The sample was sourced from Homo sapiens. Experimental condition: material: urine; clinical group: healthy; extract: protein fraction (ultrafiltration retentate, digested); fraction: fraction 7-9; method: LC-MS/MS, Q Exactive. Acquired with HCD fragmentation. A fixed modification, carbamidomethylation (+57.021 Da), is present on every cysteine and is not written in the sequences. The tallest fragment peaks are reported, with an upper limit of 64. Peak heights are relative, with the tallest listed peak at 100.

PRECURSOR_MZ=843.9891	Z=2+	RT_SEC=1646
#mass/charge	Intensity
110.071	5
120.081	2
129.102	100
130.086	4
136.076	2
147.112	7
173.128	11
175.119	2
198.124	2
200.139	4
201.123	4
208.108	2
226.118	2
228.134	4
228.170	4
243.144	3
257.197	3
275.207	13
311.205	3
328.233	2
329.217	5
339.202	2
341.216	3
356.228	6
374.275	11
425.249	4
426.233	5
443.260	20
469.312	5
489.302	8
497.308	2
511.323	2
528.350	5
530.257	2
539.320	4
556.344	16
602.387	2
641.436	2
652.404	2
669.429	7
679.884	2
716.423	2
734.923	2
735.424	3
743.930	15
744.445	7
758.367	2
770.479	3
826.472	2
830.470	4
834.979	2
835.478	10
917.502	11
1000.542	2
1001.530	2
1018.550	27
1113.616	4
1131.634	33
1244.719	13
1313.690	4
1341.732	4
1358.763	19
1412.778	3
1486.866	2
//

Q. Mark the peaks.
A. {"129.102": "y1-H2O", "130.086": "y1-NH3", "147.112": "y1", "173.128": "a2", "200.139": "internal NI-CO", "201.123": "b2", "228.134": "internal NI", "228.170": "internal VK", "243.144": "internal KN", "257.197": "y2-H2O", "275.207": "y2", "311.205": "b3-H2O", "329.217": "b3", "341.216": "internal NIL", "356.228": "internal LKN", "374.275": "y3", "425.249": "b4-H2O", "426.233": "b4-NH3", "443.260": "b4", "469.312": "internal LKNI", "489.302": "y4", "528.350": "a5", "539.320": "b5-NH3", "556.344": "b5", "602.387": "y5", "641.436": "a6", "652.404": "b6-NH3", "669.429": "b6", "679.884": "y12++", "716.423": "y6", "734.923": "y13-H2O++", "735.424": "y13-NH3++", "743.930": "y13++", "770.479": "b7", "830.470": "y7", "834.979": "parent-H2O++", "835.478": "parent-NH3++", "917.502": "y8", "1000.542": "y9-H2O", "1001.530": "y9-NH3", "1018.550": "y9", "1113.616": "y10-H2O", "1131.634": "y10", "1244.719": "y11", "1341.732": "y12-NH3", "1358.763": "y12", "1412.778": "b13", "1486.866": "y13"}

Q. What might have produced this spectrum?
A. SLKNILTSNNIDVKK, 0.99